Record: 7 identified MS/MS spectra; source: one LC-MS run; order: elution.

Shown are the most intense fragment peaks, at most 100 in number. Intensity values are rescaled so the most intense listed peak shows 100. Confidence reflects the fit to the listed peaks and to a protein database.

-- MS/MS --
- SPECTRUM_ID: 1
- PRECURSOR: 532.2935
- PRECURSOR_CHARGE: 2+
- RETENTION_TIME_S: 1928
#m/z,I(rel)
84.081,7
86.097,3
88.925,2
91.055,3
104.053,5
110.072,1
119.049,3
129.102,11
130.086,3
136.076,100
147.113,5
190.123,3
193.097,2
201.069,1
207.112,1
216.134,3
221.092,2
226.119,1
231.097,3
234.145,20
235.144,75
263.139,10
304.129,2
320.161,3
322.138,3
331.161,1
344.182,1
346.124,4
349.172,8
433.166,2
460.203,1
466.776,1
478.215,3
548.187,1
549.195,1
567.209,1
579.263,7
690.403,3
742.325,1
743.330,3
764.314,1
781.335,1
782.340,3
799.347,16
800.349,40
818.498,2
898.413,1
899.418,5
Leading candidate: MNKTELISK
Confidence in the match: 0.90
Could also be: none
Explained intensity: 16% | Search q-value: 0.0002 | Observed mass: 1062.572 Da
Identified fragments: 234.15 y2 | 129.10 y1-18 | 84.08 immonium K-17 | 104.05 immonium M | 147.11 y1 | 216.13 y2-18 | 690.40 y6 | 86.10 immonium L/I | 130.09 y1-17 | 818.50 y7 | 466.78 y8^2
Probably mixed in: YVGYTEDSK (2+), giving 263.14 b2 | 320.16 b3 | 349.17 y3 | 478.22 y4 | 579.26 y5 | 742.33 y6 | 799.35 y7 | 898.41 y8

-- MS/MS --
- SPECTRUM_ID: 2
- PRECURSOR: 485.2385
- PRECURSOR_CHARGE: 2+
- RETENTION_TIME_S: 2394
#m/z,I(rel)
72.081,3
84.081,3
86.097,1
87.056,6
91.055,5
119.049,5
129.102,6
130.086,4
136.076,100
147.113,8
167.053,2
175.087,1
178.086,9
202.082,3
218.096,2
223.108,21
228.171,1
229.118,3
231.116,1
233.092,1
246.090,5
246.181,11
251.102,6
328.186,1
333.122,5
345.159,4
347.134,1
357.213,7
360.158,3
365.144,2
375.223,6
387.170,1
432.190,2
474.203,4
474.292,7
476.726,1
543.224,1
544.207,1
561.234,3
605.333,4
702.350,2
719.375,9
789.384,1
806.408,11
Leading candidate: YSNMVEVK
Confidence in the match: 0.99
Could also be: none
Explained intensity: 90% | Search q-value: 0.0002 | Observed mass: 968.462 Da
Identified fragments: 136.08 immonium Y | 223.11 a2 | 806.41 y7 | 246.18 y2 | 719.38 y6 | 147.11 y1 | 357.21 y3-18 | 474.29 y4 | 375.22 y3 | 87.06 immonium N | 251.10 b2 | 129.10 y1-18 | 333.12 internal SNM | 246.09 internal NM | 345.16 internal NMV | 605.33 y5 | 130.09 y1-17 | 474.20 internal NMVE | 84.08 immonium K-17 | 229.12 internal VE | 202.08 internal SN | 360.16 internal MVE | 72.08 immonium V | 365.14 b3 | 432.19 internal SNMV | 218.10 internal NM-28 | 702.35 y6-17 | 476.73 p-17^2 | 789.38 y7-17 | 347.13 b3-18 | 228.17 y2-18 | 231.12 internal MV | 328.19 internal VEV | 233.09 b2-18

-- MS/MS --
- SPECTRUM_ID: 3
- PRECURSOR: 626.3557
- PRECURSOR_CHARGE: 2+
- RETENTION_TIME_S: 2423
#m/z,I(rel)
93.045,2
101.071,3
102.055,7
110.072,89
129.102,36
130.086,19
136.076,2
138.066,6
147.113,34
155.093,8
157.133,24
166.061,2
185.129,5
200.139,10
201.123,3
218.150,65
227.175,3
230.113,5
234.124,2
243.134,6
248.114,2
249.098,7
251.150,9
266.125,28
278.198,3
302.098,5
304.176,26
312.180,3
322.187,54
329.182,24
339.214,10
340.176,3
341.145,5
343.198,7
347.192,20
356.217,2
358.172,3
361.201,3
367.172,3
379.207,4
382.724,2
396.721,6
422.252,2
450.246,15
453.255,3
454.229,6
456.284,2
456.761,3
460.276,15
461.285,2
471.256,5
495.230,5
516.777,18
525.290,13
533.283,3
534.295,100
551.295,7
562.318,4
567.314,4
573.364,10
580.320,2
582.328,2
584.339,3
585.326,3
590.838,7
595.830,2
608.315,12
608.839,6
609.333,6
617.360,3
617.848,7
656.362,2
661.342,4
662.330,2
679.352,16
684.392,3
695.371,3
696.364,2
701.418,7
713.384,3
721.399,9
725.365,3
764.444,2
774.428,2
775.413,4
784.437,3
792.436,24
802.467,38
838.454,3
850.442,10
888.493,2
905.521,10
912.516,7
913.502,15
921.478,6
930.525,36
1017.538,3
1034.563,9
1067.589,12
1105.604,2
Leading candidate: ALHQTQLLEAK
Confidence in the match: 0.99
Could also be: none
Explained intensity: 83% | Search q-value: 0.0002 | Observed mass: 1250.697 Da
Identified fragments: 534.30 y9^2 | 110.07 immonium H | 218.15 y2 | 322.19 b3 | 802.47 y7 | 930.53 y8 | 129.10 y1-18 | 147.11 y1 | 266.13 internal HQ | 304.18 b3-18 | 157.13 a2 | 329.18 y3-18 | 792.44 b7 | 347.19 y3 | 130.09 y1-17 | 679.35 b6 | 460.28 y4 | 913.50 y8-17 | 450.25 b4 | 525.29 y9-18^2 | 1067.59 y9 | 905.52 b8 | 573.36 y5 | 200.14 y2-18 | 1034.56 b9 | 251.15 internal LH | 617.85 p-17^2 | 701.42 y6 | 590.84 y10^2 | 551.30 b5 | 102.06 immonium E | 912.52 y8-18 | 343.20 internal TQL | 243.13 internal LE | 396.72 b7^2 | 185.13 b2 | 230.11 internal QT | 495.23 internal HQTQ | 471.26 internal QTQL | 775.41 b7-17 | 661.34 b6-18 | 379.21 internal LHQ | 533.28 b5-18 | 227.18 internal LL | 684.39 y6-17 | 201.12 y2-17 | 367.17 internal HQT | 101.07 immonium Q | 358.17 internal QTQ | 340.18 b6^2 | 1017.54 b9-17 | 456.76 y8-18^2 | 456.28 internal TQLL | 582.33 y10-17^2 | 764.44 a7 | 774.43 b7-18 | 662.33 b6-17 | 422.25 a4 | 356.22 internal LLE | 888.49 b8-17 | 1105.60 b10

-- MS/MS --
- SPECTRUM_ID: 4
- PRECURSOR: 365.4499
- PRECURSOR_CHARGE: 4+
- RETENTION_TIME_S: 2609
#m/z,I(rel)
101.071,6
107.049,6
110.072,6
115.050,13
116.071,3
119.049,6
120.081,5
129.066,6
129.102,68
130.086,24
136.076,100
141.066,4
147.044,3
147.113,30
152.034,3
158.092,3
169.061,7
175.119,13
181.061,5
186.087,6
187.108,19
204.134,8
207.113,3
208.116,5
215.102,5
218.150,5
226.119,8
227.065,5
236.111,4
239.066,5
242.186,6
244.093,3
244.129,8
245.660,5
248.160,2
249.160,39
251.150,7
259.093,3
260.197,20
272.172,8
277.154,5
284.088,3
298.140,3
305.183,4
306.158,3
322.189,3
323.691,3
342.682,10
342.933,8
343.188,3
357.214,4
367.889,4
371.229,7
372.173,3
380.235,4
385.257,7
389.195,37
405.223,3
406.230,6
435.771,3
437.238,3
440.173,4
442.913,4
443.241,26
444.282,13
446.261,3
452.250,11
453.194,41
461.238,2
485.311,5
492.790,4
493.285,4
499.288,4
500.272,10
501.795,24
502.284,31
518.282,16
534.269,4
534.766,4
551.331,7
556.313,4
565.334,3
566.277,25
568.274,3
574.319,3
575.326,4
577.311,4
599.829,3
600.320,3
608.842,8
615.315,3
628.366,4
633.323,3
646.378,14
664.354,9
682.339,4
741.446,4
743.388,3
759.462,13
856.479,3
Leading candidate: GGQDVDKLKEELK
Confidence in the match: 0.99
Could also be: none
Explained intensity: 35% | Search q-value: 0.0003 | Observed mass: 1457.770 Da
Identified fragments: 129.10 y1-18 | 147.11 y1 | 501.80 y8^2 | 130.09 y1-17 | 260.20 y2 | 518.28 y4 | 646.38 y5 | 759.46 y6 | 115.05 b2 | 444.28 y7^2 | 500.27 y4-18 | 664.35 y11-17^2 | 608.84 y10^2 | 371.23 y3-18 | 551.33 y9^2 | 101.07 immonium Q | 406.23 y10^3 | 242.19 y2-18 | 485.31 internal DKLK | 380.24 y6^2 | 367.89 y9^3 | 628.37 y5-18 | 357.21 internal DKL | 440.17 b5-17 | 493.29 y8-17^2 | 741.45 y6-18 | 492.79 y8-18^2 | 435.77 y7-17^2 | 323.69 y5^2

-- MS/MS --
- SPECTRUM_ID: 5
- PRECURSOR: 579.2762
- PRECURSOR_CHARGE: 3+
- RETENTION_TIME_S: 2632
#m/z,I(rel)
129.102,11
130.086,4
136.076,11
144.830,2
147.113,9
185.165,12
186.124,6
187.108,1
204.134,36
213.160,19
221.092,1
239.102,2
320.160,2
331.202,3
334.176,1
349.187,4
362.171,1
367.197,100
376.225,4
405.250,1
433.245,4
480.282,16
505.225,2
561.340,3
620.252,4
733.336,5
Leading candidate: FKDVNNDGIIDENDK
Confidence in the match: 0.90
Could also be: none
Explained intensity: 12% | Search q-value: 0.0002 | Observed mass: 1734.807 Da
Identified fragments: 129.10 y1-18 | 147.11 y1 | 733.34 y6 | 130.09 y1-17 | 620.25 y5 | 505.23 y4

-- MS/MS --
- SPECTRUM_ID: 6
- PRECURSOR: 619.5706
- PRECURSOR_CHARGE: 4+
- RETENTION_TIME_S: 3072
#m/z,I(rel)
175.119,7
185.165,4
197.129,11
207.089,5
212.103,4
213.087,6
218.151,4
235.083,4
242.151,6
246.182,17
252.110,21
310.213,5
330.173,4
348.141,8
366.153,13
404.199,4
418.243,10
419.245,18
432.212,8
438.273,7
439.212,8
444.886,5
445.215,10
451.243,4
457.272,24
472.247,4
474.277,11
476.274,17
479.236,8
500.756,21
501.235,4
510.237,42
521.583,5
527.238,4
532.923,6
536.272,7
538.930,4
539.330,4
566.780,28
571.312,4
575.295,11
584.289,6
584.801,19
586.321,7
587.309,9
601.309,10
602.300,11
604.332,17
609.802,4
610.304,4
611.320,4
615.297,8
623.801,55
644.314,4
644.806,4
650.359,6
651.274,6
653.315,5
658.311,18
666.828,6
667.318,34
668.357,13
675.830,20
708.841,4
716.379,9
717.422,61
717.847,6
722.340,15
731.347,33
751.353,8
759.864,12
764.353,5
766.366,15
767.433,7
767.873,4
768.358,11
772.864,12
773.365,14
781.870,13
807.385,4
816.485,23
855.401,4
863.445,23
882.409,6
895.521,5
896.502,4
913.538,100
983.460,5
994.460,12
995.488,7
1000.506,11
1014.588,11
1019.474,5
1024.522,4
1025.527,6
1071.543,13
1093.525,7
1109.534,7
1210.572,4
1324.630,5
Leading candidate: HNNIGDRPDLNSQTPVLQTEVK
Confidence in the match: 0.99
Could also be: none
Explained intensity: 60% | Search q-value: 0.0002 | Observed mass: 2474.253 Da
Identified fragments: 913.54 y8 | 717.42 y6 | 623.80 b11^2 | 510.24 b9^2 | 667.32 b12^2 | 731.35 b13^2 | 566.78 b10^2 | 457.27 y8^2 | 816.49 y7 | 252.11 b2 | 658.31 b12-18^2 | 604.33 y5 | 476.27 y4 | 246.18 y2 | 722.34 b13-18^2 | 773.37 b14-17^2 | 781.87 b14^2 | 366.15 b3 | 772.86 b14-18^2 | 1014.59 y9 | 197.13 internal PV | 1000.51 b18^2 | 445.22 b12^3 | 587.31 y5-17 | 348.14 b3-18 | 479.24 b4 | 586.32 y5-18 | 438.27 internal PVLQ | 213.09 internal PD | 242.15 internal LQ | 310.21 internal PVL | 895.52 y8-18 | 1019.47 b9 | 521.58 b14^3 | 501.24 b9-18^2 | 235.08 b2-17 | 404.20 b7^2 | 451.24 a4 | 807.39 b7

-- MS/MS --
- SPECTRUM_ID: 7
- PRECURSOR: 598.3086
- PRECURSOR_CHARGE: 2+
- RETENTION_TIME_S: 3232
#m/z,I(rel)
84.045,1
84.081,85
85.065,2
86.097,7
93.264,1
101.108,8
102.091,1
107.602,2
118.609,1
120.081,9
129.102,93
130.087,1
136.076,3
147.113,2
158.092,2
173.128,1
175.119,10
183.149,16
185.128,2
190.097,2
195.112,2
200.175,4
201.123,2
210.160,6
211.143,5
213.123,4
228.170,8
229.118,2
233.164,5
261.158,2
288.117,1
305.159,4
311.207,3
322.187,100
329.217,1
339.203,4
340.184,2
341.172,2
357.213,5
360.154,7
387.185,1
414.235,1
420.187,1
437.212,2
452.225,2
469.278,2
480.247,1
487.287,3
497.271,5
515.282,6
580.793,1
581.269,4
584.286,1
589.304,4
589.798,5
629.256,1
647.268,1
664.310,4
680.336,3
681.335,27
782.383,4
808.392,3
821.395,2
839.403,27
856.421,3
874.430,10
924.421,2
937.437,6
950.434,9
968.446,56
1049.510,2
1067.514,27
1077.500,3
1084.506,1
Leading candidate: KVEGTPFDFR
Confidence in the match: 0.99
Could also be: none
Explained intensity: 72% | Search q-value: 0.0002 | Observed mass: 1194.603 Da
Identified fragments: 322.19 y2 | 84.08 immonium K-17 | 968.45 y8 | 839.40 y7 | 681.34 y5 | 1067.51 y9 | 874.43 b8 | 175.12 y1 | 950.43 y8-18 | 120.08 immonium F | 101.11 a1 | 228.17 b2 | 360.15 internal PFD | 210.16 b2-18 | 515.28 b5 | 589.80 p-17^2 | 357.21 b3 | 211.14 b2-17 | 497.27 b5-18 | 782.38 y6 | 339.20 b3-18 | 589.30 p-18^2 | 664.31 y5-17 | 200.18 a2 | 305.16 y2-17 | 487.29 a5 | 856.42 b8-18 | 201.12 internal VE-28 | 229.12 internal VE | 821.40 y7-18 | 437.21 y3 | 158.09 y1-17 | 340.18 b3-17 | 341.17 y5^2 | 1049.51 y9-18 | 288.12 internal EGT | 84.05 immonium E-18 | 414.24 b4 | 387.19 internal VEGT | 420.19 y3-17 | 329.22 a3 | 584.29 y4

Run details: The sample was sourced from Segatella baroniae B14. Prevotella bryantii B14 was grown anaerobically with or without monensin (ethanol vehicle control) and sampled over 72 h for label-free proteomics. The design compares monensin-treated and control cultures across time points, with triplicate cultures. Protein extraction, SDS-PAGE, in-gel tryptic digest, STAGE tips; nano-LC (C18, 110 min gradient) on Q Exactive HF-X, label-free quantification with MaxQuant. Experimental condition: strain: B14; material: cells; medium: M2-B. Digested with trypsin. The method of fragmentation was HCD.